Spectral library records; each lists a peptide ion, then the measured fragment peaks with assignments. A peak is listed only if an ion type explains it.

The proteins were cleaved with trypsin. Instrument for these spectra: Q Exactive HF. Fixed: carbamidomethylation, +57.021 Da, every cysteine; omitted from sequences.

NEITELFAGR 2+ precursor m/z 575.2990
84.045 3 imm(E-H2O)
86.097 100 imm(L/I)
87.056 12 a1
102.055 17 imm(E)
120.081 32 imm(F)
158.092 10 y1-NH3
175.118 15 y1
215.139 11 int. IT
216.098 40 a2
219.113 3 int. FA
226.082 17 b2-H2O
231.096 4 int. TE
232.140 4 y2
243.134 4 int. EI
244.092 54 b2
303.176 9 y3
326.172 4 int. EIT-H2O
340.151 4 b3-NH3
344.180 8 int. EIT
357.174 12 b3
450.245 18 y4
563.330 25 y5
692.370 18 y6
793.420 59 y7
906.501 29 y8
Assignment confidence: confident, 99%

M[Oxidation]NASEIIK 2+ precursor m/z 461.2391
84.045 9 imm(E-H2O)
84.081 29 imm(K-NH3)
86.097 100 imm(L/I)
102.055 8 imm(E)
129.102 31 y1-H2O
130.086 31 y1-NH3
147.112 46 y1
198.087 5 b2-CH4SO
242.185 4 y2-H2O
245.059 5 b2-NH3
260.197 21 y2
262.086 9 b2
269.123 4 b3-CH4SO
270.108 2 int. ASE-H2O
288.118 6 int. ASE
330.164 7 int. SEI
333.122 2 b3
373.279 5 y3
401.204 7 int. ASEI
502.320 6 y4
589.356 11 y5
660.397 8 y6
774.437 2 y7
Assignment confidence: confident, 99%

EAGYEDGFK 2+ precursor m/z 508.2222
84.045 14 imm(E-H2O)
84.081 24 imm(K-NH3)
102.055 21 a1
120.081 20 imm(F)
129.102 35 y1-H2O
130.086 23 y1-NH3
136.076 100 imm(Y)
147.113 45 y1
173.092 23 a2
183.076 30 b2-H2O
193.097 47 int. GY-CO
201.086 3 b2
221.092 7 int. GY
293.113 2 int. YE
294.181 9 y2
302.096 4 int. EDG
351.202 25 y3
379.671 2 y6 2+
403.161 3 b4-H2O
466.229 17 y4
577.262 17 y5-H2O
595.271 28 y5
758.334 4 y6
815.352 12 y7
Assignment confidence: confident, 99%

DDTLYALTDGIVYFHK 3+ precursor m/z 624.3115
129.102 17 y1-H2O
136.076 100 imm(Y)
147.113 33 y1
157.134 13 int. AL-CO
171.112 9 int. GI
185.129 10 int. AL
187.144 46 int. TL-CO
203.065 19 a2
207.113 35 int. YA-CO
215.138 31 int. TL
231.061 56 b2
235.107 42 int. YA
249.158 16 int. LY-CO
266.166 9 y2-H2O
277.155 10 int. LY
284.171 45 y2
285.133 11 int. FH
304.112 11 a3
314.098 49 b3-H2O
332.109 40 b3
431.236 14 y3
594.301 21 y4
693.369 15 y5
863.469 21 y7
978.504 16 y8
1079.553 34 y9
Assignment confidence: confident, 99%

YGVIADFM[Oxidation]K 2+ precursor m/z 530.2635
84.081 14 imm(K-NH3)
86.097 100 imm(L/I)
120.081 25 imm(F)
129.102 25 y1-H2O
130.087 8 y1-NH3
136.076 95 imm(Y)
147.113 17 y1
157.133 6 int. IA-CO
185.127 5 int. IA
185.165 14 int. VI-CO
193.097 10 a2
213.159 6 int. VI
221.092 47 b2
230.150 9 y2-CH4SO
270.181 2 int. GVI
294.148 13 y2
300.155 11 int. IAD
320.159 10 b3
334.138 6 int. ADF
377.219 9 y3-CH4SO
441.215 12 y3
492.242 6 y4-CH4SO
556.240 5 y4
563.281 18 y5-CH4SO
627.279 16 y5
676.363 19 y6-CH4SO
740.359 8 y6
775.426 5 y7-CH4SO
832.451 12 y8-CH4SO
833.441 2 y8-CH4SO iso1
896.446 4 y8
Assignment confidence: confident, 99%

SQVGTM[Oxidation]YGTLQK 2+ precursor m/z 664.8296
101.071 9 imm(Q)
129.102 18 y1-H2O
130.086 7 y1-NH3
136.075 9 imm(Y)
147.113 13 y1
188.103 3 a2
198.086 3 b2-H2O
199.071 12 b2-NH3
216.098 100 b2
257.159 2 y2-H2O
258.143 10 y2-NH3
275.171 8 y2
315.164 6 b3
386.205 2 int. QVGT
388.257 3 y3
405.178 8 int. VGTM[Oxidation]
498.743 3 y9-H2O 2+
546.320 9 y5
709.383 12 y6
792.425 3 y7-CH4SO
856.425 3 y7
893.477 3 y8-CH4SO
950.494 18 y9-CH4SO
996.470 2 y9-H2O
1014.495 15 y9
1113.550 7 y10
Assignment confidence: confident, 99%